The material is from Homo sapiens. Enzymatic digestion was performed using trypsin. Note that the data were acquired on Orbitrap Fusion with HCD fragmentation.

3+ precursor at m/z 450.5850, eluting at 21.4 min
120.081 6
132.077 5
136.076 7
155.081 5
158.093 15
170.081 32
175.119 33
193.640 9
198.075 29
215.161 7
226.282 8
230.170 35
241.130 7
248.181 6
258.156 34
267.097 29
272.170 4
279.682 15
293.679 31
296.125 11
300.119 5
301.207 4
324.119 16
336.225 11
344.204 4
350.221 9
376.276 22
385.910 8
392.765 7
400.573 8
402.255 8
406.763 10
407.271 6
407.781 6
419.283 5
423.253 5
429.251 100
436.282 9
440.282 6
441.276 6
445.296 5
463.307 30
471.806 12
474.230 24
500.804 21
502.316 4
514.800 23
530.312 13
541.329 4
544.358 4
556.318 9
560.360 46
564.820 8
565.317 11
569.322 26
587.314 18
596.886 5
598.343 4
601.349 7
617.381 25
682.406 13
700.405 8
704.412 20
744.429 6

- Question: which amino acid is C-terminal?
  Arginine, written R.

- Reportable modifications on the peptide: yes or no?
  Yes. Modification entry: a TMT 6/10/11-plex tag on the N-terminus and oxidation on M8.

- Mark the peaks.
  y1 (175.119), b1(2+) (193.640), b3(2+) (293.679), b4(2+) (350.221), b5(2+) (406.763), b7(2+) (514.800), y1-NH3 (158.093), y2-CH4SO (258.156), y5-CH4SO (587.314), y8-NH3(2+) (474.230), b2-NH3 (440.282), b3-NH3 (569.322), b4-NH3 (682.406), b6-H2O(2+) (441.276), precursor-CH4SO(3+) (429.251), intact tag (230.170)

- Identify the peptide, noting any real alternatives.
  1. [+229.1629]-RAEILSEM[+15.9949]R 0.99

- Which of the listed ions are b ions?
  b1, b3, b4, b5 and b7.